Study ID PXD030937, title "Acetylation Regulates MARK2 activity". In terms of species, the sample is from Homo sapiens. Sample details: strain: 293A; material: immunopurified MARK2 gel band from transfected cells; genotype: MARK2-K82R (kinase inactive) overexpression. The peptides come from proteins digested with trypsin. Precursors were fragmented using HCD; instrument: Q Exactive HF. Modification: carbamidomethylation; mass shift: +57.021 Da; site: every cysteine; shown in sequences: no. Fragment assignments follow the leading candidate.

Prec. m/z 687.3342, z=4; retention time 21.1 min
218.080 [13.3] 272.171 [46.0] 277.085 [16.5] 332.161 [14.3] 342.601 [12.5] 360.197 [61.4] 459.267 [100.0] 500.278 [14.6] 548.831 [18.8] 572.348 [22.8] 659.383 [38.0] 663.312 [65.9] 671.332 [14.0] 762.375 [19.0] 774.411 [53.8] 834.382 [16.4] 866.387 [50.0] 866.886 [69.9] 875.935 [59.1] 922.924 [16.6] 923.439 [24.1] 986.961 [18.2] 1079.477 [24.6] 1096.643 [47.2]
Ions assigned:
m/z 332.16: b5++
m/z 360.20: y3+
m/z 459.27: y4+
m/z 500.28: b4+
m/z 572.35: y5+
m/z 659.38: y6+
m/z 663.31: b5+
m/z 671.33: precursor-CH4SO++++
m/z 762.38: b6+
m/z 774.41: y7+
m/z 866.39: b14++
m/z 866.89: b14++ M+1
m/z 875.94: y15++
m/z 922.92: b15++
m/z 986.96: b16++
m/z 1079.48: b18-NH3++
Rank 1: RTELM(diox)VSM(ox)GYTREEIQDSLVGQR
ID confidence: highly likely
Modified residues: dioxidation on M5 and oxidation on M8 | Molecular formula: C112H188N34O42S2 | Mass error: +0.6 ppm | Explained intensity: 77% | Bonds covered: 11 of 22 | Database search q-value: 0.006 | Organism: Homo sapiens | Precursor neutral mass: 2745.308 Da | Order not shown by the fragments: R1-L4, S7-M8, G9-E14, G21-R23